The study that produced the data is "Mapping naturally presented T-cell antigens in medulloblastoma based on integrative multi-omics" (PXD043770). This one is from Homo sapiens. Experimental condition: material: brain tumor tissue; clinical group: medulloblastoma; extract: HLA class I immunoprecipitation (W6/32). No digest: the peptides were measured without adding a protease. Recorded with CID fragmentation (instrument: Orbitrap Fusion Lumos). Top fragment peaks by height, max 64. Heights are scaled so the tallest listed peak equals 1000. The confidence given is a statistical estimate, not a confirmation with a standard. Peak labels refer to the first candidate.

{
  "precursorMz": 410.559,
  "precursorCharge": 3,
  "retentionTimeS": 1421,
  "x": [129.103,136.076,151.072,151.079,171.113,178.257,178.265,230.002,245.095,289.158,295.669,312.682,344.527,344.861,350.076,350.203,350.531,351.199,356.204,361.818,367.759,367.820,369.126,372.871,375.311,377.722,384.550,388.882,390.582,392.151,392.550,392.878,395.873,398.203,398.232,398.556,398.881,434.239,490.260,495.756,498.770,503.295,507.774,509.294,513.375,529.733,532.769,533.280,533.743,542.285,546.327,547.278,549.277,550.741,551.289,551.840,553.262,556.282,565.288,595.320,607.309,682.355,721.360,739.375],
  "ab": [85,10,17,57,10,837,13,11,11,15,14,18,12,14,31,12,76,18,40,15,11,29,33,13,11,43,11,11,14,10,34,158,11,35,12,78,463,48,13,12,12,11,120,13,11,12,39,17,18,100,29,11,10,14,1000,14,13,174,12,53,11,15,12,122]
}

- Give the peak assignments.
  595.320 = y5, 682.355 = y6 +S, 739.375 = y7 +G, 434.239 = y8^2 +K, 507.774 = y9^2 +F, 551.289 = y10^2 +S, 289.158 = y5-H2O^2, 721.360 = y7-H2O, 498.770 = y9-H2O^2, 542.285 = y10-H2O^2, 136.076 = imm. Y

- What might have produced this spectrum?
  KSFKGSSGLRY - confident, 98%

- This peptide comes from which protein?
  Zinc finger protein 628 (ZNF628, Q5EBL2), residues 461 to 471.

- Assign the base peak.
  The annotation at m/z 551.289 is y10^2, which stands for the last 10 residues (SFKGSSGLRY), charge 2+.